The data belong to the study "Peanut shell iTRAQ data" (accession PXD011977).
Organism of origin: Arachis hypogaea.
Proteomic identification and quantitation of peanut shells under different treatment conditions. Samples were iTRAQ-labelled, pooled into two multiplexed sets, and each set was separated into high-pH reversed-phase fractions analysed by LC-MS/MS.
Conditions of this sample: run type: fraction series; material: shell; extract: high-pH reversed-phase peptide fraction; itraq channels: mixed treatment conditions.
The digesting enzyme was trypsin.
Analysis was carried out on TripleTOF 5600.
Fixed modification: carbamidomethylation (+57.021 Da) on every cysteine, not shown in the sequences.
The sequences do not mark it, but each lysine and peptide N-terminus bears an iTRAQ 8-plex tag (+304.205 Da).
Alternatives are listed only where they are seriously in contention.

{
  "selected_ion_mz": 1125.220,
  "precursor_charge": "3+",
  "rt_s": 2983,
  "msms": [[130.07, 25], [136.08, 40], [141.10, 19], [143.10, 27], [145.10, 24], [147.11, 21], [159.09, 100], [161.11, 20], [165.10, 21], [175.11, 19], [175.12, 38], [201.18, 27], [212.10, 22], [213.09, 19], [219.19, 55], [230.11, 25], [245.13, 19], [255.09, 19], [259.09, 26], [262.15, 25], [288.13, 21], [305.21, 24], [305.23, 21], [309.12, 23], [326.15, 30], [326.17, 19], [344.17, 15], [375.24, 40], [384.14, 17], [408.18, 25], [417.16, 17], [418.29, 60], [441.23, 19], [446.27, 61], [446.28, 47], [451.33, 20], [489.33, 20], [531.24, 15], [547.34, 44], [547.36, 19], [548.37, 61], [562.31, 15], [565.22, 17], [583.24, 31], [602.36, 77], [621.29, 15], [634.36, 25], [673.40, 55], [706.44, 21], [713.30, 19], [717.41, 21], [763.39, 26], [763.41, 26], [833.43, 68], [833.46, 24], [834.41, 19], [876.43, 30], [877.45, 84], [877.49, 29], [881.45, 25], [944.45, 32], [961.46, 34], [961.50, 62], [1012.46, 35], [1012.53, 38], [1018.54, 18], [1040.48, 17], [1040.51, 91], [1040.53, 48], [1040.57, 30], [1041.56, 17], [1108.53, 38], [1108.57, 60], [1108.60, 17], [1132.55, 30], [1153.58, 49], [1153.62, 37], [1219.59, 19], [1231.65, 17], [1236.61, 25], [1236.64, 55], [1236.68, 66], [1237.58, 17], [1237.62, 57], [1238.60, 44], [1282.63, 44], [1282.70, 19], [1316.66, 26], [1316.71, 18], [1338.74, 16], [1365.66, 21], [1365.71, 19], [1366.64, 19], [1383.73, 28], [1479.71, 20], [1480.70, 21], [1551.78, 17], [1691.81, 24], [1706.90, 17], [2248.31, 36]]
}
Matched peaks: 175.12 (y1+), 262.15 (y2+), 375.24 (y3+), 446.27 (y4+), 602.36 (y6+), 673.40 (y7+), 833.43 (y8+), 961.50 (y9+), 1108.57 (y10+), 1237.62 (y11+), 1365.66 (y12+), 1479.71 (y13+), 418.29 (b1+), 547.34 (b2+), 763.41 (b4+), 877.45 (b6+), 1040.51 (b7+), 1153.62 (b8+), 1282.63 (b9+), 245.13 (y2-NH3+), 944.45 (y9-NH3+), 1219.59 (y11-H2O+), 1551.78 (b11-H2O+), 326.15 (internal NPN), 417.16 (internal QCAG), 136.08 (Y immonium), 159.09 (W immonium)
What it could be:
* IESEGGYIETWNPNNQEFQCAGVALSR, probability 99%
Monoisotopic mass: 3372.5988 Da
Share of listed intensity explained: 40%
Order taken from the database: S3-E4, T10-N14, G22-V23